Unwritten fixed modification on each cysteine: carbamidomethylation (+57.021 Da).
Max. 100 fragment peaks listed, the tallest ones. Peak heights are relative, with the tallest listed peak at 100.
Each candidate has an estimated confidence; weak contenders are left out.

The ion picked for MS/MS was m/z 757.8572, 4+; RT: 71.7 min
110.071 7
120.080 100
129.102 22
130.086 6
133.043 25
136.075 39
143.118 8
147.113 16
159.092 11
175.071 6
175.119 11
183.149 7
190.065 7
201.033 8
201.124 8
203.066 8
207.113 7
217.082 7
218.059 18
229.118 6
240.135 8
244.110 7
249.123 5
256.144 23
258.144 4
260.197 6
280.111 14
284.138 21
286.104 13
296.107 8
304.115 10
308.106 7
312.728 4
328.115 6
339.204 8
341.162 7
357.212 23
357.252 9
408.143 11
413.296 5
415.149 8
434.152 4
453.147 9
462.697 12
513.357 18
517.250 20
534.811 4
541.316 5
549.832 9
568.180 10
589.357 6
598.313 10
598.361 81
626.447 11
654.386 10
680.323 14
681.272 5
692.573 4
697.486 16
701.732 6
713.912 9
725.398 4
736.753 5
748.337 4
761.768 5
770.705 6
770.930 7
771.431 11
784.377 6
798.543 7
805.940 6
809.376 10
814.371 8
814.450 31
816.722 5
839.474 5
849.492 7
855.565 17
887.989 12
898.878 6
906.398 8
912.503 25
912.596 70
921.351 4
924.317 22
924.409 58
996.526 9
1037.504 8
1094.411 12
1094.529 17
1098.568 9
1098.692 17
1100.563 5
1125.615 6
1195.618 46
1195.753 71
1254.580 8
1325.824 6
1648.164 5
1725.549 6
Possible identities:
1) KEVCYEDLGCFSDTEPWGGTAIRPLK 90%
Modifications: only the fixed ones
Chemical formula: C133H202N34O43S2
Error: -3.6 ppm
Share of listed intensity explained: 44%
Bond coverage: 17 of 25
Organism: Homo sapiens
Precursor neutral mass: 3027.400 Da
Peak labels:
y1: 147.113
y2: 260.197
y3: 357.252
y4: 513.357
y5: 626.447
y6: 697.486
y7: 798.543
y8: 855.565
y10(2+): 549.832
y11(2+): 598.361
y14(2+): 770.930
y15(2+): 814.450
b2: 258.144
b3: 357.212
b4: 517.250
b5: 680.323
b7(2+): 462.697
y1-H2O: 129.102
y1-NH3: 130.086
y10-NH3(2+): 541.316
y11-H2O(2+): 589.357
b2-H2O: 240.135
b3-H2O: 339.204
internal SDT-H2O: 286.104
internal SDT: 304.115
internal PWG: 341.162
internal YED: 408.143
internal CYE: 453.147
internal CYED: 568.180
imm F: 120.080
imm C(cam): 133.043
imm Y: 136.075
imm W: 159.092
y14(2+) isotope: 771.431

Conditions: Source organism: Homo sapiens. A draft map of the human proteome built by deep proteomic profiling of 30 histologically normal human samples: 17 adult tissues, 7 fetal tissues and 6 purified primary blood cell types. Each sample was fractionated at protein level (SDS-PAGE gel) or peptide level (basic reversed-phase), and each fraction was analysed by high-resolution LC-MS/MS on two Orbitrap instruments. Experimental condition: clinical group: histologically normal; time: adult; material: pancreas; extract: SDS-PAGE gel protein fractionation; method: gel fractionation, LTQ Orbitrap Elite; fraction: 15. Peptides were fragmented with HCD.